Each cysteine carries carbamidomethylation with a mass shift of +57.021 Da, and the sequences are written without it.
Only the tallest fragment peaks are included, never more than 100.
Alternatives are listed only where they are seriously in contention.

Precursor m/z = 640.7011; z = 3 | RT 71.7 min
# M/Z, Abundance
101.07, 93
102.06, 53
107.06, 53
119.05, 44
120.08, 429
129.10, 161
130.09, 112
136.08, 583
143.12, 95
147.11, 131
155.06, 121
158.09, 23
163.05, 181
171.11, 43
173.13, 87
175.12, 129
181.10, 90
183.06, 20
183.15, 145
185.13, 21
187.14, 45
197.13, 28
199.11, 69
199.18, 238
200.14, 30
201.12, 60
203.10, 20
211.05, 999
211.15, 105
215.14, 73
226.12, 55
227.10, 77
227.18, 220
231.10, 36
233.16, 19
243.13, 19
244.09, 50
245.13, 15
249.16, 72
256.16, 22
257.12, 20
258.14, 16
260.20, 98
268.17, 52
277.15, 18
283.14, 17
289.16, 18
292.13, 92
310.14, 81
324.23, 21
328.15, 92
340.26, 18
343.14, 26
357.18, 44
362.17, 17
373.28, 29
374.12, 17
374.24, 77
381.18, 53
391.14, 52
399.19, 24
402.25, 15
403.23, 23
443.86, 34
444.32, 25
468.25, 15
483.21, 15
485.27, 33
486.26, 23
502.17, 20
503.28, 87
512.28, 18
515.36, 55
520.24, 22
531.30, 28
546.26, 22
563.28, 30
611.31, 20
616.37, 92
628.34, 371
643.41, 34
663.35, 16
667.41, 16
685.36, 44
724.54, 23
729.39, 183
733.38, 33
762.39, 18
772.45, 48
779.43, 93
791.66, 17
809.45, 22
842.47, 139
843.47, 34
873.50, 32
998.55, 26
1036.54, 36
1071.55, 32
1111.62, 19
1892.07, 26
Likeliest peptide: GLPIIAEDLGVITPQVER (very high, 99%)
PTMs: none
Molecular formula: C86H146N22O27
Precursor mass error: +4.5 ppm
Backbone bonds with an ion: 10 of 17
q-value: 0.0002
Measured neutral mass: 1919.081 Da
Order taken from the database: G1-L2, I4-D8, G10-V11, V16-E17
What each peak is: y5 (628.34) | y6 (729.39) | y7 (842.47) | y1 (175.12) | a2 (143.12) | immonium Q (101.07) | immonium E (102.06) | b3 (268.17) | b2 (171.11) | y4 (531.30) | y9 (998.55) | y3 (403.23) | y1-NH3 (158.09) | b8 (809.45) | y5-NH3 (611.31)
Probably mixed in: ILLPETAFYTEQAALLK (3+, m/z 641.03): y1 (147.11) | b2 (227.18) | y2 (260.20) | b3 (340.26) | y3 (373.28) | y4 (444.32) | y5 (515.36) | y6 (643.41) | y8 (873.50)

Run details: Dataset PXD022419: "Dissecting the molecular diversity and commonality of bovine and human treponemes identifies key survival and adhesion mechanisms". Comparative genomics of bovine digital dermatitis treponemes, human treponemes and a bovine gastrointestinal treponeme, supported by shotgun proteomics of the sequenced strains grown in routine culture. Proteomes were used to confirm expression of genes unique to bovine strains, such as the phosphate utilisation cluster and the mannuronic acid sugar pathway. Recorded for this sample: material: cell pellet. Digestion was done with trypsin. What were the spectra measured on? Q Exactive.